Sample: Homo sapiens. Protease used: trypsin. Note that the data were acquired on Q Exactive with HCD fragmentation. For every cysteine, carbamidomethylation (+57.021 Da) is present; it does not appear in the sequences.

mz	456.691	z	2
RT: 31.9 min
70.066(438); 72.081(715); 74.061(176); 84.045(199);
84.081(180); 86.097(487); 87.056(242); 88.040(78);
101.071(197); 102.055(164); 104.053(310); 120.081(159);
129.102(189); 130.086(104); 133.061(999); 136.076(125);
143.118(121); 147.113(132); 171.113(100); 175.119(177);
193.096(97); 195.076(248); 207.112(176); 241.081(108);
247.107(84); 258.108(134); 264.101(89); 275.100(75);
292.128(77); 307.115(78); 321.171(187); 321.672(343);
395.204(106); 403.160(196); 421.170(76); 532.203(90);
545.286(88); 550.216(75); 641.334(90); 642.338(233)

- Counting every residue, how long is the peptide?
  Residues: 7.

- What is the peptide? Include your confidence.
  1. EYQEVMN (probable)

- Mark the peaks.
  {"72.081": "immonium V", "84.045": "immonium E-18", "87.056": "immonium N", "101.071": "immonium Q", "102.055": "a1", "104.053": "immonium M", "133.061": "y1", "136.076": "immonium Y", "264.101": "y2", "275.100": "b2-18", "403.160": "b3-18", "421.170": "b3", "532.203": "b4-18", "550.216": "b4"}

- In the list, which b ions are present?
  b3 and b4.

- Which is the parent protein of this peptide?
  Keratin, type II cuticular Hb2 (KRT82, Q9NSB4), residues 402 to 408; number of other genes with the same peptide: 5.

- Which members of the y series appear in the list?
  y1 and y2.

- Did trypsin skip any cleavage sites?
  No.